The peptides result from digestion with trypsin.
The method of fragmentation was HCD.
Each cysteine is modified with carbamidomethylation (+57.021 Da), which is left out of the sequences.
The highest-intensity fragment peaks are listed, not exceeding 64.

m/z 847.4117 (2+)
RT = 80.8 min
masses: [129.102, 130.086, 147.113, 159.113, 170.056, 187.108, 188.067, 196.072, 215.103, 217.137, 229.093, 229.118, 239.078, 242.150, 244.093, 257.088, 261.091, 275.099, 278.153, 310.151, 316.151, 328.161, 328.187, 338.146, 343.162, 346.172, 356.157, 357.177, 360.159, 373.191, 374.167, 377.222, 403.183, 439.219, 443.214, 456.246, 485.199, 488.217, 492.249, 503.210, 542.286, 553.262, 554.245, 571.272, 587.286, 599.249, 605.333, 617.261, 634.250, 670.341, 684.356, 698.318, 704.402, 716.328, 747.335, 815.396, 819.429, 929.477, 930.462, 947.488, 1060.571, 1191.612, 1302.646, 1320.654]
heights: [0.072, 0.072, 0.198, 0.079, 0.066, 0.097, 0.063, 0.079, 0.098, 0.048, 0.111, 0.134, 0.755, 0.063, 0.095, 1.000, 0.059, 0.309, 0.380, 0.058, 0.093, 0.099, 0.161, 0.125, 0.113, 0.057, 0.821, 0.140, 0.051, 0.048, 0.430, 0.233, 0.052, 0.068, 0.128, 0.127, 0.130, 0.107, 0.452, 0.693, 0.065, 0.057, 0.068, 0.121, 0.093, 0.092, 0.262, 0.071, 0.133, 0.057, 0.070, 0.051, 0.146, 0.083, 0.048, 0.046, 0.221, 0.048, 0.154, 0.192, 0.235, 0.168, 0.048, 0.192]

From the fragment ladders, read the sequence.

At charge 2+, a precursor m/z of 847.4117 gives a neutral mass of 1692.809 Da.

Series: y; read from: C-terminus; start: water plus a proton (19.018):
y1 147.113: +128.095 = K
y2 278.153: +131.040 = M
y3 377.222: +99.069 = V
y4 492.249: +115.027 = D
y5 605.333: +113.084 = L/I
y6 704.402: +99.069 = V
y7 819.429: +115.027 = D
y8 947.488: +128.059 = Q
y9 1060.571: +113.083 = L/I
y10 1191.612: +131.041 = M
y11 1320.654: +129.042 = E
The whole peptide (MH+) lies 373.16 above the last y ion, matching a stretch of undetermined residues

b series from the N-terminal end, starting value H+ (1.007):
b(n) 188.067: +187.060 = a stretch of undetermined residues
b(n) 275.099: +87.032 = S
b(n) 374.167: +99.068 = V
b(n) 503.210: +129.043 = E
b(n) 634.250: +131.040 = M
b(n) 747.335: +113.085 = L/I

From these steps alone: <187.060>SVEMLQDVLDVMK. L is written for L/I.

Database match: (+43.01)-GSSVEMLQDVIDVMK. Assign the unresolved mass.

187.060: (+43.01)-GS, 187.059 by calculation
The peptide's calculated mass is 1692.806 Da.

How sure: confident
Matched peaks: 147.113 = y1; 278.153 = y2; 377.222 = y3; 492.249 = y4; 605.333 = y5; 704.402 = y6; 819.429 = y7; 947.488 = y8; 1060.571 = y9; 1191.612 = y10; 1320.654 = y11; 188.067 = b2; 275.099 = b3; 374.167 = b4; 503.210 = b5; 634.250 = b6; 747.335 = b7; 129.102 = y1-H2O; 130.086 = y1-NH3; 929.477 = y8-H2O; 930.462 = y8-NH3; 1302.646 = y11-H2O; 170.056 = b2-H2O; 257.088 = b3-H2O; 356.157 = b4-H2O; 485.199 = b5-H2O; 346.172 = a4; 159.113 = int SV-CO; 187.108 = int SV; 215.103 = int DV; 229.118 = int VE; 242.150 = int LQ; 244.093 = int QD; 261.091 = int EM; 316.151 = int SVE; 328.187 = int DVI; 343.162 = int QDV; 357.177 = int LQD; 360.159 = int VEM; 373.191 = int MLQ; 403.183 = int SSVE; 443.214 = int DVID; 456.246 = int LQDV; 488.217 = int MLQD